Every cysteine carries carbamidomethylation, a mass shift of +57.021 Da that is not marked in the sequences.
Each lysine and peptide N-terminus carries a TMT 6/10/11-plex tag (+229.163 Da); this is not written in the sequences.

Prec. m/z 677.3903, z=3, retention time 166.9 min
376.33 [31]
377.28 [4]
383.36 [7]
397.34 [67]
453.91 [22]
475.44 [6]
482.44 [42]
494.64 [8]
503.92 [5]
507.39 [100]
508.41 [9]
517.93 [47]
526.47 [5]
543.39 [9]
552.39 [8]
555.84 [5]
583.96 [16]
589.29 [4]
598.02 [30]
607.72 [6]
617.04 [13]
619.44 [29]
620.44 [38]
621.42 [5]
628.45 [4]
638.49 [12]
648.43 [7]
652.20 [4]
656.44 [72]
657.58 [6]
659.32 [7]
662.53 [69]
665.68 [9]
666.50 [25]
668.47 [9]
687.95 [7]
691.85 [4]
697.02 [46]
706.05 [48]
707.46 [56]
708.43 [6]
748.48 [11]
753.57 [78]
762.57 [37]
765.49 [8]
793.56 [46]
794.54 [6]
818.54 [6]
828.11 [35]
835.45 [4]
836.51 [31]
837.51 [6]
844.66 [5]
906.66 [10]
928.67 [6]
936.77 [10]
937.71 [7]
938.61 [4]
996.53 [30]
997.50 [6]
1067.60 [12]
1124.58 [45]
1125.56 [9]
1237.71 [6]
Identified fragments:
- 376.33: y1
- 507.39: y2
- 620.44: y3
- 707.46: y4
- 836.51: y5
- 996.53: y6
- 1067.60: y7
- 1124.58: y8
- 1237.71: y9
- 619.44: y9 2+
- 687.95: y10 2+
- 844.66: y13 2+
- 543.39: b3
- 656.44: b4
- 793.56: b5
- 397.34: b5 2+
- 906.66: b6
- 453.91: b6 2+
- 482.44: b7 2+
- 517.93: b8 2+
- 598.02: b9 2+
- 662.53: b10 2+
- 706.05: b11 2+
- 762.57: b12 2+
- 828.11: b13 2+
- 818.54: y5-H2O
- 835.45: y13-H2O 2+
- 638.49: b4-H2O
- 697.02: b11-H2O 2+
- 753.57: b12-H2O 2+
- 628.45: a4
- 377.28: y1 M+1
- 508.41: y2 M+1
- 621.42: y3 M+1
- 657.58: b4 M+1
- 708.43: y4 M+1
- 794.54: b5 M+1
- 837.51: y5 M+1
- 997.50: y6 M+1
- 1125.56: y8 M+1
Rank 1: LLSLHIGACESIMK (prob. 0.99)
Elemental formula: C84[13C]8H158N20[15N]2O24S2
Error: +1.0 ppm
Bond coverage: 12 of 13
Source protein: Vacuolar protein sorting-associated protein 33B (VPS33B, Q9H267)

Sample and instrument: In terms of species, the sample is from Homo sapiens. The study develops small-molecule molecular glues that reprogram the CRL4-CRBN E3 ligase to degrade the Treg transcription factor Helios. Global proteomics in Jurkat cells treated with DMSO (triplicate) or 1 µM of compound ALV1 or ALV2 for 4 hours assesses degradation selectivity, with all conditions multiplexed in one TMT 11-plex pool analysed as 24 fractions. Sample conditions: run type: fraction series; strain: Jurkat; material: cells; health: T-cell acute lymphoblastic leukemia cell line; time: 4 hours; tmt channels: vehicle (DMSO) x3, ALV1 1 µM, ALV2 1 µM; fraction: 7. The digestion used trypsin. Data were collected with CID fragmentation on Orbitrap Fusion Lumos. Fragment tolerance: 0.5 m/z.